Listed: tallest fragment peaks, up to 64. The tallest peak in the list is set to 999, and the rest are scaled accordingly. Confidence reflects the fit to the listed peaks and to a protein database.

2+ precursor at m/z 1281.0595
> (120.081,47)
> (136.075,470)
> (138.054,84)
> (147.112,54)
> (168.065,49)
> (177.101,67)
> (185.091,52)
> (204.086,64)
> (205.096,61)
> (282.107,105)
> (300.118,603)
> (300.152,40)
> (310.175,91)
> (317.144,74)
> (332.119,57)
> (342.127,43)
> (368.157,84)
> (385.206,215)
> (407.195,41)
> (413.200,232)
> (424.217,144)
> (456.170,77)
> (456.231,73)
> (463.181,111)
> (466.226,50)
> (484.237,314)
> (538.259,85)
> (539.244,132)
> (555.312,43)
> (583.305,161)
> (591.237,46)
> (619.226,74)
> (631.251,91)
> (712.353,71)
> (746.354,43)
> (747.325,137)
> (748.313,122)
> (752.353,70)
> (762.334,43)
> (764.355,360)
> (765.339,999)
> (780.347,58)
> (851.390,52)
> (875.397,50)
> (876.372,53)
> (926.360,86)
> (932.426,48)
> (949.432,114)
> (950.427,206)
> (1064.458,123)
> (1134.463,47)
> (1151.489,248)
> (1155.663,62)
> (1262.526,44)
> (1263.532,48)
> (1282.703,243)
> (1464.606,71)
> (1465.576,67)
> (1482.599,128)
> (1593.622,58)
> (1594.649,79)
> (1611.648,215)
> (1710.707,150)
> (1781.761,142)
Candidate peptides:
1) GFYPSDISVEWESNGQPEN[Deamidated]NYK, 0.90
2) GFYPSDISVEWESN[Deamidated]GQPENNYK, 0.05
Formula: C114H157N27O41
Calculated monoisotopic mass: 2560.1030 Da
Share of listed intensity explained: 59%
Cleavages seen: 11 of 21
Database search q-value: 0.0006
Protein: Immunoglobulin heavy constant gamma 2 (IGHG2, P01859)
Location: 250-271
Protein's organism: Homo sapiens
Neutral mass: 2560.104 Da
Fragment annotation for the first candidate: y1 = 147.112, y2 = 310.175, y3 = 424.217, y4 = 539.244, y6 = 765.339, y8 = 950.427, y9 = 1064.458, y10 = 1151.489, y15 = 1781.761, b2 = 205.096, b3 = 368.157, b7 = 780.347, y3-NH3 = 407.195, y6-H2O = 747.325, y6-NH3 = 748.313, y7-NH3 = 876.372, y10-NH3 = 1134.463, y11-H2O = 1262.526, b7-H2O = 762.334, b14-NH3 = 1594.649, a2 = 177.101, a7 = 752.353, PS internal = 185.091, PSD-H2O internal = 282.107, PSD internal = 300.118, PEN[Deamidated] internal = 342.127, PSDI internal = 413.200, PEN[Deamidated]N internal = 456.170, YPSD internal = 463.181, immonium F = 120.081, immonium Y = 136.075, y11-H2O 13C = 1263.532

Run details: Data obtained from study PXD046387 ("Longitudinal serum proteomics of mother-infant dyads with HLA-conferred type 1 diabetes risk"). Sample from Homo sapiens. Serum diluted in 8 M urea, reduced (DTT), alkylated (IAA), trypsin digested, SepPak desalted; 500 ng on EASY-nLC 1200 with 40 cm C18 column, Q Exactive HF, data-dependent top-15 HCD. Sample details: material: cord blood serum; clinical group: HLA-conferred type 1 diabetes risk; time: birth. Protein digestion was performed with trypsin. Data were collected with HCD fragmentation on Q Exactive HF.